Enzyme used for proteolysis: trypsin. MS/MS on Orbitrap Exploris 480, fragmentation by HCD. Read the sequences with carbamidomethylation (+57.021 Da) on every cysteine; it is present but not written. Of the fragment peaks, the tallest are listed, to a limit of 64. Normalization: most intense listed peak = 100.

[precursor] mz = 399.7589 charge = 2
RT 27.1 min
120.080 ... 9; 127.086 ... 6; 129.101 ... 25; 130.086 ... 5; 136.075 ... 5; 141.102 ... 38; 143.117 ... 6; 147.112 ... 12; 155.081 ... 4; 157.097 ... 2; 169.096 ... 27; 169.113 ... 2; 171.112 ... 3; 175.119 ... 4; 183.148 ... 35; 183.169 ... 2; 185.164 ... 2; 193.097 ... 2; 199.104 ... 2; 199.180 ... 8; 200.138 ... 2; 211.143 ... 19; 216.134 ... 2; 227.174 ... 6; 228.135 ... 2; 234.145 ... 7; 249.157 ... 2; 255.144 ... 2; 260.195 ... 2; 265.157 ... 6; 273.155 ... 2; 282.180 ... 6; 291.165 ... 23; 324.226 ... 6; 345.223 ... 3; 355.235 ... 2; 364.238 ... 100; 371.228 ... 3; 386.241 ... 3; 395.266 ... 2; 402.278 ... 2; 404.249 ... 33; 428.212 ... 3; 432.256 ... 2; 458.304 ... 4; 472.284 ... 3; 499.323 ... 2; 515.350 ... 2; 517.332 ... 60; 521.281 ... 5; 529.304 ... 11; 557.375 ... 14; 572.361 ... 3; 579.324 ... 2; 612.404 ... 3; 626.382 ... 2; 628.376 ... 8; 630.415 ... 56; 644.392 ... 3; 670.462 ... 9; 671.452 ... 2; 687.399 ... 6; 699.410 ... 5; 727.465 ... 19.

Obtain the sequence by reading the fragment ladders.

With m/z 399.7589 and charge 2+, the precursor has a neutral mass of 797.503 Da.

Reading from the C-terminal end, the y series starts at water plus a proton (19.018):
y1 147.112: +128.094 = K
y2 234.145: +87.033 = S
y3 291.165: +57.020 = G
y4 404.249: +113.084 = L/I
y5 517.332: +113.083 = L/I
y6 630.415: +113.083 = L/I
y7 727.465: +97.050 = P
Step from the last y ion to MH+: 71.05 = A

b ions read from the N-terminal end; the starting point is a proton (1.007):
b2 169.096: +168.089 = possibly A + P
b3 282.180: +113.084 = L/I
b4 395.266: +113.086 = L/I

Calculated mass 797.501 Da; matched peptide APIILGSK. Caveat: nothing in these steps tells L from I.

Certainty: high
Peaks accounted for: 129.101 [y1-H2O+], 130.086 [y1-NH3+], 141.102 [a2+], 143.117 [int(LG-CO)], 147.112 [y1+], 169.096 [b2+], 171.112 [int(LG)], 183.148 [int(PI-CO)], 199.180 [int(II-CO)], 211.143 [int(PI)], 216.134 [y2-H2O+], 227.174 [int(II)], 234.145 [y2+], 273.155 [y3-H2O+], 282.180 [b3+], 291.165 [y3+], 324.226 [int(PII)], 355.235 [y7-H2O++], 364.238 [y7++], 371.228 [int(ILGS)], 386.241 [y4-H2O+], 395.266 [b4+], 404.249 [y4+], 499.323 [y5-H2O+], 517.332 [y5+], 612.404 [y6-H2O+], 630.415 [y6+], 727.465 [y7+]